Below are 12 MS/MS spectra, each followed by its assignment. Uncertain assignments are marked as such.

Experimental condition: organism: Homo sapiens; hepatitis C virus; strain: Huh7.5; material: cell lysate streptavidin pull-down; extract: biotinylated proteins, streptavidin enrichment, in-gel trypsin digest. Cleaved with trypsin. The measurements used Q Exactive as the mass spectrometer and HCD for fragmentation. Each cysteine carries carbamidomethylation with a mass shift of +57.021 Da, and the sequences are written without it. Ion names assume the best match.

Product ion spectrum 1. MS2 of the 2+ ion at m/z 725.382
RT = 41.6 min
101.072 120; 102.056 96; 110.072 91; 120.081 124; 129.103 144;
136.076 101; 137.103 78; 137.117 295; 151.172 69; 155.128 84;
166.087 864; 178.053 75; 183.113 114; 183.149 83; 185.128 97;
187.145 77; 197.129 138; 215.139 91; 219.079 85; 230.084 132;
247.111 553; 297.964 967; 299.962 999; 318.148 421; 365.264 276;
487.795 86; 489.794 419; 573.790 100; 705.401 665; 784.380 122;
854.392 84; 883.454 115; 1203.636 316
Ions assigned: 155.128 -> y1, 365.264 -> y3, 705.401 -> y6, 1203.636 -> y11, 247.111 -> b2, 318.148 -> b3, 137.117 -> y1-18, 183.113 -> b2-64, 102.056 -> immonium E
Sequence: VM(+15.99)AAENIPENPLK(+8.01)
ID confidence: fair, 75%

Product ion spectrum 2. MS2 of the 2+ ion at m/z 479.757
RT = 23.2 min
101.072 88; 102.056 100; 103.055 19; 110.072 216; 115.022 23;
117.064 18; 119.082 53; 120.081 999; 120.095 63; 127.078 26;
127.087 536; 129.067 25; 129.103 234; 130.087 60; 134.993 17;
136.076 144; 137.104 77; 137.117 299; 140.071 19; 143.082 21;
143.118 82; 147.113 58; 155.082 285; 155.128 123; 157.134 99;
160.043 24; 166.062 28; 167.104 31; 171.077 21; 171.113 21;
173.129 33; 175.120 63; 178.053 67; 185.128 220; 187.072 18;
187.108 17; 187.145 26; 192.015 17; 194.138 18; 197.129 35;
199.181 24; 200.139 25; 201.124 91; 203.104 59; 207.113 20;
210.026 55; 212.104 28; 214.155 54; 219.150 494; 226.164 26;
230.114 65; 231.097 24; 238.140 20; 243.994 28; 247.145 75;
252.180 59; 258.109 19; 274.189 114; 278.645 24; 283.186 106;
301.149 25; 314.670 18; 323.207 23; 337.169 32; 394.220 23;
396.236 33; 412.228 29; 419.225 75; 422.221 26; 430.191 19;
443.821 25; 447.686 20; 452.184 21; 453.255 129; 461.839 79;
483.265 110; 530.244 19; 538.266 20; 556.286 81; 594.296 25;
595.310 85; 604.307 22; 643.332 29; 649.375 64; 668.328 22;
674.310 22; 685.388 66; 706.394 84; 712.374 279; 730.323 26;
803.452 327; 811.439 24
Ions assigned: 155.128 -> y1, 226.164 -> y2, 283.186 -> y3, 412.228 -> y4, 483.265 -> y5, 712.374 -> y7, 811.439 -> y8, 247.145 -> b2, 137.117 -> y1-18, 394.220 -> y4-18, 594.296 -> y6-17, 219.150 -> a2, 258.109 -> int AEG, 301.149 -> int TQA, 430.191 -> int TQAE, 101.072 -> immonium Q, 102.056 -> immonium E, 120.081 -> immonium F
Sequence: FVTQAEGAK(+8.01)
ID confidence: good, 85%
Protein match: Apolipoprotein B-100 (APOB, P04114)

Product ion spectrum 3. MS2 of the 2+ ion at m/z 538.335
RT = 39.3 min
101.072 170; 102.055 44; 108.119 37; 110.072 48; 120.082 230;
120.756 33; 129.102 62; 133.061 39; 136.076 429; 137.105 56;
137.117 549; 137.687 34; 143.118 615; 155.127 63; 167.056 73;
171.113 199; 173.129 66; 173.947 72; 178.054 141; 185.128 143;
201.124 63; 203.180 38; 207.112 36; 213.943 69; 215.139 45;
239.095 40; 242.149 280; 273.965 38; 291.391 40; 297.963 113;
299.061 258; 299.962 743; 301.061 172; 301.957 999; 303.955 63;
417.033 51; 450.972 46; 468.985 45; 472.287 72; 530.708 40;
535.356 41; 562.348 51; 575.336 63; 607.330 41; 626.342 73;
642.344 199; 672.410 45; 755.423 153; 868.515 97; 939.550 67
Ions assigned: 185.128 -> y1, 242.149 -> y2, 642.344 -> y6, 755.423 -> y7, 868.515 -> y8, 939.550 -> y9
Sequence: K(+8.01)ALLTLADGR(+10.01)
ID confidence: good, 90%
Protein match: Annexin A3 (ANXA3, P12429)

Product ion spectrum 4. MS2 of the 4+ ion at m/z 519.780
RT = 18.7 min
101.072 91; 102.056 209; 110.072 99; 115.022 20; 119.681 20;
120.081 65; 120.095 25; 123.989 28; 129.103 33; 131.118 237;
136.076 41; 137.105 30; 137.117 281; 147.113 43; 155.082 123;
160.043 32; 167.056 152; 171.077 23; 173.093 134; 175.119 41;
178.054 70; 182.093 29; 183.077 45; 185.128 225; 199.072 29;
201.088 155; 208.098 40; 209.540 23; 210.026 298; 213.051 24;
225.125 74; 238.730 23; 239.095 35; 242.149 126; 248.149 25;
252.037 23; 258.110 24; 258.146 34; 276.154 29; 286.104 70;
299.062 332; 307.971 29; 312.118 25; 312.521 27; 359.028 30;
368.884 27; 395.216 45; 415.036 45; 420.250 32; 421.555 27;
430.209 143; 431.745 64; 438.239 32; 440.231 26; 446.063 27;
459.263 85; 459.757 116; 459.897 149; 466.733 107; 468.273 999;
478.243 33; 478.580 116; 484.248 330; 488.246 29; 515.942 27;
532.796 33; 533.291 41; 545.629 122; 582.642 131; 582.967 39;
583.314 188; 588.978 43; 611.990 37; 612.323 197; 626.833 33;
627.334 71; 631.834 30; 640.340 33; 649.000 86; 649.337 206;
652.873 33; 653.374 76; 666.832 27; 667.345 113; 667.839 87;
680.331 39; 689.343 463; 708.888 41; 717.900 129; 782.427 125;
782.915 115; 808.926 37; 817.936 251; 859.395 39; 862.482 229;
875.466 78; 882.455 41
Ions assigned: 185.128 -> y1, 875.466 -> y7, 438.239 -> y7^2+, 653.374 -> y10^2+, 717.900 -> y11^2+, 782.427 -> y12^2+, 817.936 -> y13^2+, 545.629 -> y13^3+, 882.455 -> y14^2+, 612.323 -> y15^3+, 242.149 -> b2, 708.888 -> y11-18^2+, 808.926 -> y13-18^2+, 225.125 -> b2-17, 101.072 -> immonium Q, 102.056 -> immonium E
Sequence: LQAEAEEQK(+8.01)R(+10.01)PAEEQK(+8.01)R(+10.01)
ID confidence: firm, 99%
Protein match: LIM domain only protein 7 (LMO7, Q8WWI1)

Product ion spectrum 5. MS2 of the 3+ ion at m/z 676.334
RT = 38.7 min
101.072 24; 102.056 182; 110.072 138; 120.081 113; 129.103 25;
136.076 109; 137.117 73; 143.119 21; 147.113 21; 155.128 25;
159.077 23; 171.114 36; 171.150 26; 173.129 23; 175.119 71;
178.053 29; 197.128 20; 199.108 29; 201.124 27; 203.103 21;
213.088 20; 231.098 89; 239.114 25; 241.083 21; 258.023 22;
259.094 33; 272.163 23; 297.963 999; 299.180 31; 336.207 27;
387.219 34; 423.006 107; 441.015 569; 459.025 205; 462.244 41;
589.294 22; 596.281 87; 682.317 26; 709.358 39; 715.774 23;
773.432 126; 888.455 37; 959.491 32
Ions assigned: 155.128 -> y1, 299.180 -> y3, 462.244 -> y4, 773.432 -> y7, 387.219 -> y7^2+, 888.455 -> y8, 959.491 -> y9, 239.114 -> b2, 596.281 -> b6, 709.358 -> b7, 137.117 -> y1-18, 102.056 -> immonium E, 110.072 -> immonium H, 136.076 -> immonium Y
Sequence: THSVNGITEEADPTIYSGK(+8.01)
ID confidence: firm, 99%
Protein match: Cold shock domain-containing protein E1 (CSDE1, O75534)

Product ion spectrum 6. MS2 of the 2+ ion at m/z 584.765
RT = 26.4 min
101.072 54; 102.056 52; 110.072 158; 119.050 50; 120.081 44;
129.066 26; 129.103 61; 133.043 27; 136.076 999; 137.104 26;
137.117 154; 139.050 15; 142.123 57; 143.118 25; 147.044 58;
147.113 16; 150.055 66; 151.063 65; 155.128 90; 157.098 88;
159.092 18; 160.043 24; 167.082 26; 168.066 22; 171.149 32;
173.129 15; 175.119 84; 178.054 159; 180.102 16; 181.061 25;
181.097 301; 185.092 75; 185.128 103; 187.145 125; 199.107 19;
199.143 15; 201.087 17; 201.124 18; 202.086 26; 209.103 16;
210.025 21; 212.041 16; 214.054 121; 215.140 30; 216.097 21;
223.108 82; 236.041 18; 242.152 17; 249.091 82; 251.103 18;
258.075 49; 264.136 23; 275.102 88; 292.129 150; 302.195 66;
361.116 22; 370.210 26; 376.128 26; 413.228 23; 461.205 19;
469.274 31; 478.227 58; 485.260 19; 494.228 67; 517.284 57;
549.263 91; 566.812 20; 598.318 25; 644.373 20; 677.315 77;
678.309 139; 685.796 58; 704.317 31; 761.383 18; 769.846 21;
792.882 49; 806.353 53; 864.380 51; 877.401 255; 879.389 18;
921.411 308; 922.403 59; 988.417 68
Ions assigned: 155.128 -> y1, 302.195 -> y2, 517.284 -> y4, 677.315 -> y5, 806.353 -> y6, 877.401 -> y7, 292.129 -> b2, 137.117 -> y1-18, 413.228 -> y3-17, 988.417 -> y8-17, 494.228 -> y8-18^2+, 275.102 -> b2-17, 264.136 -> a2, 361.116 -> int AEC, 376.128 -> int CSQ, 101.072 -> immonium Q, 102.056 -> immonium E, 120.081 -> immonium F, 133.043 -> immonium C(cam), 136.076 -> immonium Y
Sequence: YQAECSQFK(+8.01)
ID confidence: firm, 99%
Protein match: Desmoplakin (DSP, P15924)

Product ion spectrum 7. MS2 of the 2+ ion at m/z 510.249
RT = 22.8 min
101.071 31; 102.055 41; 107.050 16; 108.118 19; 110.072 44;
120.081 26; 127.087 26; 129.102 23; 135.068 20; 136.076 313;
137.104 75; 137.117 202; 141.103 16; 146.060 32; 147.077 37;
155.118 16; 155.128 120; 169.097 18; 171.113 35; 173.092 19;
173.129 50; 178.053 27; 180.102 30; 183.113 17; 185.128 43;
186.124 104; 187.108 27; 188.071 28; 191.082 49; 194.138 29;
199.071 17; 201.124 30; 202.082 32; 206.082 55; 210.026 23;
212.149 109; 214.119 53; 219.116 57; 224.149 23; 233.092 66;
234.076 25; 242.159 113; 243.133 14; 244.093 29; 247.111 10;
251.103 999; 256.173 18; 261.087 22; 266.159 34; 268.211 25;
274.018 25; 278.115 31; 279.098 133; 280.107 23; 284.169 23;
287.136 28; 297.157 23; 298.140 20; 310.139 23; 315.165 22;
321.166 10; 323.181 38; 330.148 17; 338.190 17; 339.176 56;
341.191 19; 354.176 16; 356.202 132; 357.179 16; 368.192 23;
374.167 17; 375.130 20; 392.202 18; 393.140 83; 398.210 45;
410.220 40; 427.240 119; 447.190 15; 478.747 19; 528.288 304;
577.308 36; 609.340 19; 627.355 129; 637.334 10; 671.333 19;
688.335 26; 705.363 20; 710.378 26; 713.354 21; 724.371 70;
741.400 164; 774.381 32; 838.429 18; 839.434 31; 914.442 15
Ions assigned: 155.128 -> y1, 242.159 -> y2, 356.202 -> y3, 427.240 -> y4, 528.288 -> y5, 627.355 -> y6, 741.400 -> y7, 279.098 -> b2, 393.140 -> b3, 137.117 -> y1-18, 224.149 -> y2-18, 338.190 -> y3-18, 339.176 -> y3-17, 609.340 -> y6-18, 724.371 -> y7-17, 261.087 -> b2-18, 375.130 -> b3-18, 251.103 -> a2, 173.092 -> int TA, 173.129 -> int VT-28, 183.113 -> int VT-18, 186.124 -> int NV-28, 201.124 -> int VT, 202.082 -> int NS, 214.119 -> int NV, 278.115 -> int YN, 287.136 -> int TAN, 297.157 -> int NVT-18, 315.165 -> int NVT, 374.167 -> int TANS, 136.076 -> immonium Y
Sequence: DYNVTANSK(+8.01)
ID confidence: firm, 99%
Protein match: L-lactate dehydrogenase A chain (LDHA, P00338)

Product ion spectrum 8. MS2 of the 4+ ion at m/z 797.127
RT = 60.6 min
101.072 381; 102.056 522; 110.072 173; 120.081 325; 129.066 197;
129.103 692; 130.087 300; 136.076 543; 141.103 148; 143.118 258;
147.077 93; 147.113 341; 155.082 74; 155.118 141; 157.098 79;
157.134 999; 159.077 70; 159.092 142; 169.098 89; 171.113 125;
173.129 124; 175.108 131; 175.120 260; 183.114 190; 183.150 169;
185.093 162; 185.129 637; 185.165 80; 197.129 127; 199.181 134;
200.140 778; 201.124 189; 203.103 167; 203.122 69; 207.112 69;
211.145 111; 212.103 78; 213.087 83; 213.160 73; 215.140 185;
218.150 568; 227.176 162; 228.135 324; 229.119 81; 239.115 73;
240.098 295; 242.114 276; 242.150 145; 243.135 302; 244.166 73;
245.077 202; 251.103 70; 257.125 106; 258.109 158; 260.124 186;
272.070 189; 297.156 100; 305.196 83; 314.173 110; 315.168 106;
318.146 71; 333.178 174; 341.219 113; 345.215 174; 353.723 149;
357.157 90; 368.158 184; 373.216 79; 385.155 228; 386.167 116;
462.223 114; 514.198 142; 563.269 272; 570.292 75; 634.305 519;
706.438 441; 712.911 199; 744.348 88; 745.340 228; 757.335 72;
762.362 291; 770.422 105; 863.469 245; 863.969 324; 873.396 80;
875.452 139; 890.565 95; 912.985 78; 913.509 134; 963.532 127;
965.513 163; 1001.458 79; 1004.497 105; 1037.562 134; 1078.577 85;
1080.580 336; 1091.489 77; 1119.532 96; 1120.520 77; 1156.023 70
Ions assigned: 147.113 -> y1, 218.150 -> y2, 333.178 -> y3, 462.223 -> y4, 563.269 -> y5, 634.305 -> y6, 762.362 -> y7, 875.452 -> y8, 1004.497 -> y9, 1119.532 -> y10, 185.129 -> b2, 314.173 -> b3, 570.292 -> b5, 1091.489 -> b18^2+, 1156.023 -> b19^2+, 129.103 -> y1-18, 130.087 -> y1-17, 200.140 -> y2-18, 201.124 -> y2-17, 315.168 -> y3-18, 744.348 -> y7-18, 745.340 -> y7-17, 157.134 -> a2, 368.158 -> int EQQ-18, 386.167 -> int EQQ, 101.072 -> immonium Q, 102.056 -> immonium E
Sequence: ALEQQVEEM(+15.99)KTQLEELEDELQATEDAK + a sodium ion in place of a proton (+21.982 Da) (site open)
ID confidence: good, 90%
Protein match: Myosin-9 (MYH9, P35579)

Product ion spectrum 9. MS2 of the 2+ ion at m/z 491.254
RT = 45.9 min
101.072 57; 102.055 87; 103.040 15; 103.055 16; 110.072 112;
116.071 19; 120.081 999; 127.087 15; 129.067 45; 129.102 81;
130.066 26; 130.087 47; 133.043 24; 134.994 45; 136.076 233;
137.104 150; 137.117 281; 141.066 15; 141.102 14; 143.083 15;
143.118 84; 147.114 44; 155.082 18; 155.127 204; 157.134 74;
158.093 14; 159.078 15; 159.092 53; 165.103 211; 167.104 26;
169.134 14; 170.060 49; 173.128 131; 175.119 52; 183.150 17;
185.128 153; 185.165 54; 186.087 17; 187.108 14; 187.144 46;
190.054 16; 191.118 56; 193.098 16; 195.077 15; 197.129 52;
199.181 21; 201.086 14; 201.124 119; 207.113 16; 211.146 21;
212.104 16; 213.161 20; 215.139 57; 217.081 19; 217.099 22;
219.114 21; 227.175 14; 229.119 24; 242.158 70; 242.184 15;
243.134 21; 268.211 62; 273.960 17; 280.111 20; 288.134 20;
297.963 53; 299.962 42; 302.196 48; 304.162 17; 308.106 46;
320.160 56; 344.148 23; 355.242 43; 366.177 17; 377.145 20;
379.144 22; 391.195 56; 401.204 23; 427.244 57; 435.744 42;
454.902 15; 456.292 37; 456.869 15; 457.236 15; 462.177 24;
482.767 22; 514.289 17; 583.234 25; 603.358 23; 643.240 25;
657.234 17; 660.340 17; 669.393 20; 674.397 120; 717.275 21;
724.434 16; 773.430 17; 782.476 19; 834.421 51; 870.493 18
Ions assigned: 155.127 -> y1, 242.158 -> y2, 355.242 -> y3, 456.292 -> y4, 603.358 -> y5, 674.397 -> y6, 834.421 -> y7, 308.106 -> b2, 379.144 -> b3, 137.117 -> y1-18, 280.111 -> a2, 320.160 -> int AFT, 120.081 -> immonium F, 133.043 -> immonium C(cam)
Sequence: FCAFTLSK(+8.01)
ID confidence: good, 95%
Protein match: Dihydroxyacetone phosphate acyltransferase (GNPAT, O15228)

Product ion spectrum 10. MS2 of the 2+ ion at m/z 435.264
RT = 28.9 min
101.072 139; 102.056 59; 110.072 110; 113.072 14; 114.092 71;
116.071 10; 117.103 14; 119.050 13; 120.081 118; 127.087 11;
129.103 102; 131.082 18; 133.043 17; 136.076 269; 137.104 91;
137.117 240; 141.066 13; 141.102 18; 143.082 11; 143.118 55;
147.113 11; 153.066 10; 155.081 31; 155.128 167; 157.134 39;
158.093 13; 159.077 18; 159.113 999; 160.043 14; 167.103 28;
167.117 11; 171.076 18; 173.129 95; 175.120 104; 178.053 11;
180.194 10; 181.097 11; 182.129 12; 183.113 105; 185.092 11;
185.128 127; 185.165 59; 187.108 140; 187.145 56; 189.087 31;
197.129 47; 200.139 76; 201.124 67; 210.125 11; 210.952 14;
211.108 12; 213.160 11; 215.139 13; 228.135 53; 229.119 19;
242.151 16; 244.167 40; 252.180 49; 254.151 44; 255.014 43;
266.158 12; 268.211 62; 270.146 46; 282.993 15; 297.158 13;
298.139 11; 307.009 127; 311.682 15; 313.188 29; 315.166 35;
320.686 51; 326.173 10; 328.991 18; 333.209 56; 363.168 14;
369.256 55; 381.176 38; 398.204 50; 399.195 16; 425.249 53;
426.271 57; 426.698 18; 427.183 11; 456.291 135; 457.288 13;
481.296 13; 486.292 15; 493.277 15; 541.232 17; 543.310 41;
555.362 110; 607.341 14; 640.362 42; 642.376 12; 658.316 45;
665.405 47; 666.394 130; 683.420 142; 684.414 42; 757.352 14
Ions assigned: 155.128 -> y1, 268.211 -> y2, 369.256 -> y3, 456.291 -> y4, 555.362 -> y5, 683.420 -> y6, 187.108 -> b2, 315.166 -> b3, 137.117 -> y1-18, 665.405 -> y6-18, 666.394 -> y6-17, 333.209 -> y6-18^2+, 297.158 -> b3-18, 298.139 -> b3-17, 159.113 -> a2, 101.072 -> immonium Q
Sequence: SVQVSTLK(+8.01)
ID confidence: firm, 99%
Protein match: Actin-related protein 2/3 complex subunit 1A (ARPC1A, Q92747)

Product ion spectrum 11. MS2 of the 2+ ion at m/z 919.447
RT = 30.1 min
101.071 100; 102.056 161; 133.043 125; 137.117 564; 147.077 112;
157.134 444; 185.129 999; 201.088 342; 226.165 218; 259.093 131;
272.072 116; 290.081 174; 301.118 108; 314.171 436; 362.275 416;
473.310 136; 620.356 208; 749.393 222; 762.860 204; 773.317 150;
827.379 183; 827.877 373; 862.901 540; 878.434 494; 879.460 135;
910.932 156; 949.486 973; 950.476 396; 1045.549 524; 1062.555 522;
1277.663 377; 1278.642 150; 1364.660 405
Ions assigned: 226.165 -> y2, 362.275 -> y3, 620.356 -> y5, 749.393 -> y6, 878.434 -> y7, 949.486 -> y8, 1062.555 -> y9, 1277.663 -> y11, 762.860 -> y13^2+, 827.379 -> y14^2+, 862.901 -> y15^2+, 185.129 -> b2, 314.171 -> b3, 137.117 -> y1-18, 473.310 -> y4-18, 1045.549 -> y9-17, 157.134 -> a2, 910.932 -> precursor-17^2+, 201.088 -> int AE, 259.093 -> int EE, 272.072 -> int EC-18, 290.081 -> int EC, 101.071 -> immonium Q, 102.056 -> immonium E, 133.043 -> immonium C(cam)
Sequence: IAECSSQLAEEEEK(+8.01)AK(+8.01)
ID confidence: firm, 99%
Protein match: Myosin-10 (MYH10, P35580)

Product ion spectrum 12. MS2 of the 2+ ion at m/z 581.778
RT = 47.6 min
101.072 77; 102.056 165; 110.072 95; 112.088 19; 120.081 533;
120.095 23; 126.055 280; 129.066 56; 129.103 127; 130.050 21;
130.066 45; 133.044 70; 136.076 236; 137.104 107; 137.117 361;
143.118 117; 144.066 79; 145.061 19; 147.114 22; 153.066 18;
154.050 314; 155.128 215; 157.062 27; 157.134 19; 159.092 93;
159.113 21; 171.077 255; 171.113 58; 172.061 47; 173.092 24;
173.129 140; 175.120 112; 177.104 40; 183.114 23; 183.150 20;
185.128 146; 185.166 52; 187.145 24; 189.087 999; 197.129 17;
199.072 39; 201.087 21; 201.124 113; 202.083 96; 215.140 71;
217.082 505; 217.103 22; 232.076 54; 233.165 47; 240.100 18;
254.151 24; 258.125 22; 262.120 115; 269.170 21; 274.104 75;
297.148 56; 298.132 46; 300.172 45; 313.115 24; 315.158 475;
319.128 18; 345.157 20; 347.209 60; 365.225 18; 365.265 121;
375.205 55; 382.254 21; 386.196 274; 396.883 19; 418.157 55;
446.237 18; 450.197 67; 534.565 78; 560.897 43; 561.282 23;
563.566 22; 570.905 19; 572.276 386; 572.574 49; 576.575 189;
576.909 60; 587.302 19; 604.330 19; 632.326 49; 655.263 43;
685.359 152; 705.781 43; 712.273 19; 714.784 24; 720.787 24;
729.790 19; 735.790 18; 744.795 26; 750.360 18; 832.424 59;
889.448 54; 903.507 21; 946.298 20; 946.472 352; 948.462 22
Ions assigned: 155.128 -> y1, 315.158 -> y2, 386.196 -> y3, 572.276 -> y4, 685.359 -> y5, 832.424 -> y6, 889.448 -> y7, 946.472 -> y8, 217.082 -> b2, 274.104 -> b3, 137.117 -> y1-18, 297.148 -> y2-18, 298.132 -> y2-17, 199.072 -> b2-18, 313.115 -> b4-18, 189.087 -> a2, 232.076 -> int AC, 258.125 -> int WA, 262.120 -> int GGF, 300.172 -> int IW, 375.205 -> int GGFI, 418.157 -> int WAC, 102.056 -> immonium E, 120.081 -> immonium F, 133.044 -> immonium C(cam), 159.092 -> immonium W
Sequence: SEGGFIWACK(+8.01)
ID confidence: firm, 99%
Protein match: Isocitrate dehydrogenase [NADP] cytoplasmic (IDH1, O75874)